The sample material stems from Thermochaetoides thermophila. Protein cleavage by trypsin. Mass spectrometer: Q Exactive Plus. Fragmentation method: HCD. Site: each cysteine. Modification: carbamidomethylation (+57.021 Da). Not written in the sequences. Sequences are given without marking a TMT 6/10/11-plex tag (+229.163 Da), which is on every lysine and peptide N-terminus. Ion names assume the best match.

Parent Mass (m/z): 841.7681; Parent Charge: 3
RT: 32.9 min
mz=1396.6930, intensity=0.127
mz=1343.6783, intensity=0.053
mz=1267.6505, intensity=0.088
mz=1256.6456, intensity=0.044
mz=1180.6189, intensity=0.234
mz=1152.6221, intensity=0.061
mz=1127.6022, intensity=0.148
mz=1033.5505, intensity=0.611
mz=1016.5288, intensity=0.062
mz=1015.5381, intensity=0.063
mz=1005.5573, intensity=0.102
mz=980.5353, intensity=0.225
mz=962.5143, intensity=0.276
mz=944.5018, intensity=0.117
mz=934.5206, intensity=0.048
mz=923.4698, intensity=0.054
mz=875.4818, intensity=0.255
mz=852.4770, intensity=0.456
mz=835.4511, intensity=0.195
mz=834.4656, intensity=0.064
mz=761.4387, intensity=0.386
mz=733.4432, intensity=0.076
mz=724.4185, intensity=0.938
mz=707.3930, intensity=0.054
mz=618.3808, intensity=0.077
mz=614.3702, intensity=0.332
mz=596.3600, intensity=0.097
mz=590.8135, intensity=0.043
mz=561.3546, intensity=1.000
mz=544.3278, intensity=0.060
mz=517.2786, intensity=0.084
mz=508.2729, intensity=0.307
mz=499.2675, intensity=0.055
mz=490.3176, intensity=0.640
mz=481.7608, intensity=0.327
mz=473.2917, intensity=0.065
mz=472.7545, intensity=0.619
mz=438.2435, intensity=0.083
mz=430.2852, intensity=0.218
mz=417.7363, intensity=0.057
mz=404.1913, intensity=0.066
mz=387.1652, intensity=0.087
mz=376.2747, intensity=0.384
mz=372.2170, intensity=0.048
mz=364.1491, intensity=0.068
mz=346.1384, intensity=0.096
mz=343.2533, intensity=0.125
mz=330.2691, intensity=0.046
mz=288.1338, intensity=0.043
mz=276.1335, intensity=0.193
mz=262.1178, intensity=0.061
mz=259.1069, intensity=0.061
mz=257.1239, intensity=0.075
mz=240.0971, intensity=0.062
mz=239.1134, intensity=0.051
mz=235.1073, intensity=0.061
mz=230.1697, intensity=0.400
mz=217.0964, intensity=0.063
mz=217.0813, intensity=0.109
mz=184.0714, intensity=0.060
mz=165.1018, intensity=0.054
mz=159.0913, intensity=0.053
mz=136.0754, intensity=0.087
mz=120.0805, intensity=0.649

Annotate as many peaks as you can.
561.3546 [y3+] | 724.4185 [y4+] | 120.0805 [immonium F] | 490.3176 [y2+] | 1033.5505 [b8+] | 852.4770 [y5+] | 230.1697 [tag ion] | 761.4387 [b5+] | 376.2747 [y1+] | 614.3702 [b4+] | 962.5143 [b7+] | 875.4818 [b6+] | 1180.6189 [b9+] | 980.5353 [y6+] | 430.2852 [b2+] | 835.4511 [y5-NH3+] | 276.1335 [internal FQ] | 1127.6022 [y7+] | 1396.6930 [b11+] | 343.2533 [b1+] | 944.5018 [b7-H2O+] | 217.0813 [internal SE] | 1005.5573 [a8+] | 596.3600 [b4-H2O+] | 346.1384 [internal FSE-H2O] | 1267.6505 [b10+] | 136.0754 [immonium Y] | 733.4432 [a5+] | 257.1239 [internal QQ] | 364.1491 [internal FSE] | 404.1913 [internal FQQ] | 473.2917 [y2-NH3+] | 1015.5381 [b8-H2O+] | 217.0964 [internal SF-H2O] | 1016.5288 [b8-NH3+] | 262.1178 [internal FN] | 235.1073 [internal SF] | 1152.6221 [a9+] | 544.3278 [y3-NH3+] | 707.3930 [y4-NH3+] | 1343.6783 [y9+] | 934.5206 [a7+] | 1256.6456 [y8+]

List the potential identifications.
ISPSFNSAFSEFQQYANK
ID confidence: almost certain, 99%

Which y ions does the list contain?
y1, y2, y3, y4, y5, y6, y7, y8 and y9.

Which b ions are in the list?
b1, b2, b4, b5, b6, b7, b8, b9, b10 and b11.